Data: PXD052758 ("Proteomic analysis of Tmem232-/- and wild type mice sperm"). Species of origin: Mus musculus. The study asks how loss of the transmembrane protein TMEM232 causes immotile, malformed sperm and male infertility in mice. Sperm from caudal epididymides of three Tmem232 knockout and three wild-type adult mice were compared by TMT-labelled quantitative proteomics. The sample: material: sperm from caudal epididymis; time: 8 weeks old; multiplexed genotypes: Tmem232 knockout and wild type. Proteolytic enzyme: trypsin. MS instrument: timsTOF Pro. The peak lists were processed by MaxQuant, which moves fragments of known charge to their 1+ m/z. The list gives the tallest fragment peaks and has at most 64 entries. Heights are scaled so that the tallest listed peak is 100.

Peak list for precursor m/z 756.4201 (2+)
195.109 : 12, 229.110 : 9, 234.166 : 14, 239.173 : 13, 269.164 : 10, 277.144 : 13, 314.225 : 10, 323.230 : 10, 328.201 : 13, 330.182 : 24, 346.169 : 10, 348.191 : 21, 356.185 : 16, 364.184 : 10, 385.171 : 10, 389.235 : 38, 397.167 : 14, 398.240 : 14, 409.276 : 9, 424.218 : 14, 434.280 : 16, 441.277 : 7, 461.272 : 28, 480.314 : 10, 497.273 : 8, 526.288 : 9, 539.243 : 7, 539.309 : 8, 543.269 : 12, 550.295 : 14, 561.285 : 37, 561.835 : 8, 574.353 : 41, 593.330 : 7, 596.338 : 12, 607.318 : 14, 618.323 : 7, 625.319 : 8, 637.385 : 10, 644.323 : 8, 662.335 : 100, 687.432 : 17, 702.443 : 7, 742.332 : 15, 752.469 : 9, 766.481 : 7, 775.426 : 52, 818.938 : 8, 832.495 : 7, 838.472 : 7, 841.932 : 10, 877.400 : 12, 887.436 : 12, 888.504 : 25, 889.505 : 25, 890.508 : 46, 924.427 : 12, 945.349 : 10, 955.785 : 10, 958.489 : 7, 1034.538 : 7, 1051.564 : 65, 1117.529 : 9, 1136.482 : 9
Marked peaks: {"y3 +LEK": 389.235, "y5 +GN[Deamidated]": 561.285, "y6 +T": 662.335, "y7 +I": 775.426, "y8 +L": 888.504, "y9 +Y": 1051.564, "y9++": 526.288, "b3 +LSF": 348.191, "b4 +L": 461.272, "y5-H2O": 543.269, "y6-H2O": 644.323, "y9-NH3": 1034.538, "b3-H2O": 330.182, "b7-H2O": 832.495, "y8 isotope": 889.505}
First choice: LSFLYLITGN[Deamidated]LEK
Certainty: 95%
Precursor error: -1.8 ppm
Source protein: Coatomer subunit alpha (Copa, Q8CIE6)
Residues: 703-715
Measured neutral mass: 1510.826 Da